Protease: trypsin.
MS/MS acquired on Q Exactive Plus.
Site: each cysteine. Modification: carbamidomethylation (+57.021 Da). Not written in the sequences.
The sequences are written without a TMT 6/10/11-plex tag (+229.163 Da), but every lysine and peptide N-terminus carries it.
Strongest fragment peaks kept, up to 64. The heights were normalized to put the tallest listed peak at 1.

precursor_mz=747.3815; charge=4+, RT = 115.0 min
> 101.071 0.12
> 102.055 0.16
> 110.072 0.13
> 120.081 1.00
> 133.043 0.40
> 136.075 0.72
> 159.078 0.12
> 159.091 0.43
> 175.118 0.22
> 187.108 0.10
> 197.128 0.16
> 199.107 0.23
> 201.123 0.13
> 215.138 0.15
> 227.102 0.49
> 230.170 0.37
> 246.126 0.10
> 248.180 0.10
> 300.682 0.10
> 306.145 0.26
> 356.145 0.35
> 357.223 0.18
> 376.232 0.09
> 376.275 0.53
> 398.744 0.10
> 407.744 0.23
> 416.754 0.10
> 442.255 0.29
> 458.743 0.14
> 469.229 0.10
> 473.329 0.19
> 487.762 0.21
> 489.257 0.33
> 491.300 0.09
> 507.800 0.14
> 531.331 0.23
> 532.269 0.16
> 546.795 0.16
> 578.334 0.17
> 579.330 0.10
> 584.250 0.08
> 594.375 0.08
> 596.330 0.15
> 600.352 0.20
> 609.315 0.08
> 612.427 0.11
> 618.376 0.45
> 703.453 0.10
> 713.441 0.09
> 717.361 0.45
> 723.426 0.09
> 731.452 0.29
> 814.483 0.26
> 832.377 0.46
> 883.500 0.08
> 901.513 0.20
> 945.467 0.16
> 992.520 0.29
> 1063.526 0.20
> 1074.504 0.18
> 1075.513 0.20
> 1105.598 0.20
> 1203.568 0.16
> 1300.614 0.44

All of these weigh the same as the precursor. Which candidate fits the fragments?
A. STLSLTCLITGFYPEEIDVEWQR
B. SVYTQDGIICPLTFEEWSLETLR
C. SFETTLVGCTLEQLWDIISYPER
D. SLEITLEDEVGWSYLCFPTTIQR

Which one? A, STLSLTCLITGFYPEEIDVEWQR. Count the b and y ions that match: 12 for A, 2 for B, 2 for C and 1 for D.

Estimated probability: 0.99
Explained peaks: Imm-F at 120.081, Imm-Y at 136.075, internal PE at 227.102, y6 at 832.377, y5 at 717.361, b4 at 618.376, y10 at 1300.614, Imm-W at 159.091, Imm-C(cam) at 133.043, tag ion at 230.170, internal PEE at 356.145, y3 at 489.257, b5 at 731.452, b7 at 992.520, internal TGF at 306.145, b6-H2O at 814.483, internal PE-CO at 199.107, b3 at 531.331, y1 at 175.118, b4-H2O at 600.352, b8 at 1105.598, y8 13C at 1075.513, y8 at 1074.504, y9 at 1203.568, internal TL-H2O at 197.128, Imm-E at 102.055, y7 at 945.467, internal TL at 215.138, internal LS at 201.123, Imm-Q at 101.071, a5 at 703.453, internal PEEI at 469.229, b5-H2O at 713.441, internal PEEID at 584.250